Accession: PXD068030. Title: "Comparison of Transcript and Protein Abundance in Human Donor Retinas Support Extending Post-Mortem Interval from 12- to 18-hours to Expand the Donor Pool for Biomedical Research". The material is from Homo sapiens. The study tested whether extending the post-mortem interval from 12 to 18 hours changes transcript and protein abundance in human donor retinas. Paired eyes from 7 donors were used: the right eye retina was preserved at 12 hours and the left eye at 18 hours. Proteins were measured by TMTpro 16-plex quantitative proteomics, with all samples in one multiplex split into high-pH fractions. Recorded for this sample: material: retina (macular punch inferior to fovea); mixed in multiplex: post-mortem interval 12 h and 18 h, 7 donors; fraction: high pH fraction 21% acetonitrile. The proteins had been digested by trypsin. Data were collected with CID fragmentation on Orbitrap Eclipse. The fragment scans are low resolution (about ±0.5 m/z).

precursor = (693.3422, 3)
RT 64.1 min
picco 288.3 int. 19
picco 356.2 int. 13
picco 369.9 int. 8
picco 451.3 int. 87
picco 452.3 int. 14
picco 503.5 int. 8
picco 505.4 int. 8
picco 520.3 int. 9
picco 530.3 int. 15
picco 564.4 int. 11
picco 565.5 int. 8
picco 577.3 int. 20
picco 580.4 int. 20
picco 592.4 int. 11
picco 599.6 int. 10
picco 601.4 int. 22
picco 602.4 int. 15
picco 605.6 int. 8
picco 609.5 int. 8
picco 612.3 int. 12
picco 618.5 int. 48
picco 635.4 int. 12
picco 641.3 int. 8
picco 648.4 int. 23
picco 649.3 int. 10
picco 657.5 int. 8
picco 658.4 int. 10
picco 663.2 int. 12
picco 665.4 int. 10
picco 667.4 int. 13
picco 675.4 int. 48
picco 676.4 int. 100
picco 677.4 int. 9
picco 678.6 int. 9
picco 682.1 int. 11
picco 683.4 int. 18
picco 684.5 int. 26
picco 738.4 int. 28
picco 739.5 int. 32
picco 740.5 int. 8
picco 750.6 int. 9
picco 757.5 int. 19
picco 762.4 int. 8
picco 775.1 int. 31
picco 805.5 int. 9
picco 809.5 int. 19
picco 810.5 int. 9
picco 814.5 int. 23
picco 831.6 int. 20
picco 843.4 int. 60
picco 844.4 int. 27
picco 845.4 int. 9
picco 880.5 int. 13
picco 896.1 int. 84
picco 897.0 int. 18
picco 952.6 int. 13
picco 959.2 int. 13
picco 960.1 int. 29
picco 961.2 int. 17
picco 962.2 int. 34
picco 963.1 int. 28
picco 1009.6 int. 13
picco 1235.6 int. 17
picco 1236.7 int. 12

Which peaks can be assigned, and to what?
288.3 (y2), 530.3 (y4), 601.4 (y5), 738.4 (y6), 369.9 (y6++), 809.5 (y7), 880.5 (y8), 1009.6 (y9), 505.4 (y9++), 1235.6 (y11), 618.5 (y11++), 612.3 (b2), 683.4 (b3), 843.4 (b4), 635.4 (b8++), 739.5 (b10++), 775.1 (b11++), 831.6 (b12++), 896.1 (b13++), 952.6 (b14++), 810.5 (y7 13C), 844.4 (b4 13C), 1236.7 (y11 13C)

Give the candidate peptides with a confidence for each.
[TMTpro]-FC[Carbamidomethyl]AC[Carbamidomethyl]PEEAAHALELR - 0.99